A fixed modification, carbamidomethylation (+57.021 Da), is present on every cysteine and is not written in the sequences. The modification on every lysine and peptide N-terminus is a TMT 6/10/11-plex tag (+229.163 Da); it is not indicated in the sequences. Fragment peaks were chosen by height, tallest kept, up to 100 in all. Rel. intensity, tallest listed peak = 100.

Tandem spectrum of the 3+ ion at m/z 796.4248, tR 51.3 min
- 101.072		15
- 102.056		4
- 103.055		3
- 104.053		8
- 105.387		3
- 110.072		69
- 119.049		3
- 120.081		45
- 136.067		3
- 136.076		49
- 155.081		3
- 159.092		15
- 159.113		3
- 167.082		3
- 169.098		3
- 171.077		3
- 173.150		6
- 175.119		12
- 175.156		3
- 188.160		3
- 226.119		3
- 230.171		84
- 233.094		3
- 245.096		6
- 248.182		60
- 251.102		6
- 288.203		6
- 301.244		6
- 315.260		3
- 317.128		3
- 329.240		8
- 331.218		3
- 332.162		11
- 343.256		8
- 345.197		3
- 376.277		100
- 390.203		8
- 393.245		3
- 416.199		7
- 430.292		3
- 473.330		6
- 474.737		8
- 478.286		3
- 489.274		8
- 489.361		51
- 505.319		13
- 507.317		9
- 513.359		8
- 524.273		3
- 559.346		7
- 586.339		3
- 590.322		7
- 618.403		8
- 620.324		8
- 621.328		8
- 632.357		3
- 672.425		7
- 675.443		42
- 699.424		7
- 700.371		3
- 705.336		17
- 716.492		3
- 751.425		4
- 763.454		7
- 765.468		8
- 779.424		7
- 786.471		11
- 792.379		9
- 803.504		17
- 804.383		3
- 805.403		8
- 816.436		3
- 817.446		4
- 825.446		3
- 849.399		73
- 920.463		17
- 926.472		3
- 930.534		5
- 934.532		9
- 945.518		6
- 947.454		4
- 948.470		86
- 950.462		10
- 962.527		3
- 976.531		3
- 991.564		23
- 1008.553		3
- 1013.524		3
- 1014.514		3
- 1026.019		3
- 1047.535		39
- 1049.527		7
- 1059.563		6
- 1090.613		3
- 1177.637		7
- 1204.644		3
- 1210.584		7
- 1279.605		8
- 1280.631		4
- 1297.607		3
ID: CVTDSGVVYSVGMQWLK [99%]
Molecular formula: C101[13C]8H173N23[15N]2O30S2
Theoretical neutral mass: 2386.2431 Da
Explained intensity: 58%
Bond coverage: 16 of 16
Source protein: Fibronectin (FN1, P02751)
Protein positions: 308-324
Protein's organism: Homo sapiens
Cleavage: one end was not made by the enzyme
Interpreted peaks: 376.277 -> y1 | 948.470 -> b7 | 230.171 -> tag ion | 849.399 -> b6 | 489.361 -> y2 | 136.076 -> immonium Y | 675.443 -> y3 | 1047.535 -> b8 | 991.564 -> y6 | 705.336 -> b4 | 803.504 -> y4 | 159.092 -> immonium W | 101.072 -> immonium Q | 786.471 -> y4-NH3 | 792.379 -> b5 | 934.532 -> y5 | 390.203 -> b1 | 1279.605 -> b10-H2O | 104.053 -> immonium M | 489.274 -> b2 | 590.322 -> b3 | 1177.637 -> y8 | 416.199 -> int VGMQ | 1210.584 -> b9 | 251.102 -> int YS | 317.128 -> int GMQ | 1297.607 -> b10 | 1090.613 -> y7 | 233.094 -> int YS-H2O

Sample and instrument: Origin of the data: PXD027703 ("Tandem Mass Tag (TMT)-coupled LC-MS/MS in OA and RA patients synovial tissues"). The analysed material came from Homo sapiens. Conditions of this sample: run type: fraction series; material: synovial tissue; mixed groups: rheumatoid arthritis pools and osteoarthritis pools; extract: high pH reversed-phase peptide fraction. Proteolysis was carried out with trypsin. Spectra were recorded on Q Exactive using HCD fragmentation.